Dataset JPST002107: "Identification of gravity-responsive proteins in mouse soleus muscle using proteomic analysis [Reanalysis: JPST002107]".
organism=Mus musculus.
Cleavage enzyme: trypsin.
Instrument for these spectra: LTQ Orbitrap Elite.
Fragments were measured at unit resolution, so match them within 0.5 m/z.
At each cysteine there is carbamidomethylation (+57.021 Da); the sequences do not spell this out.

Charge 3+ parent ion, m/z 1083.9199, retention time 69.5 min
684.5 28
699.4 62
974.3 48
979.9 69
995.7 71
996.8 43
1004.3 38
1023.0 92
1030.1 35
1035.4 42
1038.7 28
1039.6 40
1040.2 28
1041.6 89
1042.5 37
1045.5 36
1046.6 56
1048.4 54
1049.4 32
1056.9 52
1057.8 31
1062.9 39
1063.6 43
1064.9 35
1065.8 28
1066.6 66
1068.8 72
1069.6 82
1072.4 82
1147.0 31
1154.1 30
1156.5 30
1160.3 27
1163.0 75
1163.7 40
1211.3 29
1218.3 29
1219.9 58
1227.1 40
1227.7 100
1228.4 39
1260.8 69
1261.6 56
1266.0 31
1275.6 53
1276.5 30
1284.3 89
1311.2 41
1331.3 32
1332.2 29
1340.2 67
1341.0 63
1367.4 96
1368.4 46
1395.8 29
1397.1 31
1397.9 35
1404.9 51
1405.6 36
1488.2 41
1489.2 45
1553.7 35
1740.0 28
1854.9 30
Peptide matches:
- LAEQELIETSERVQLLHSQNTSLINQKK (99%)
Modified residues: none
Matched intensity: 32%
Order not shown by the fragments: L1-E3, T9-S10, R12-L15, T21-L23, N25-Q26
Matched peaks: b6 = 684.5, y25+++ = 979.9, b17++ = 995.7, y17++ = 1004.3, b18++ = 1038.7, y9 = 1045.5, y18++ = 1068.8, b20++ = 1160.3, y20++ = 1163.0, y21-H2O++ = 1218.3, y21++ = 1227.1, y11 = 1260.8, b23++ = 1311.2, y23++ = 1340.2, b24++ = 1367.4, y24-H2O++ = 1395.8, y12 = 1397.9, y24++ = 1404.9, b26++ = 1488.2, b15 = 1740.0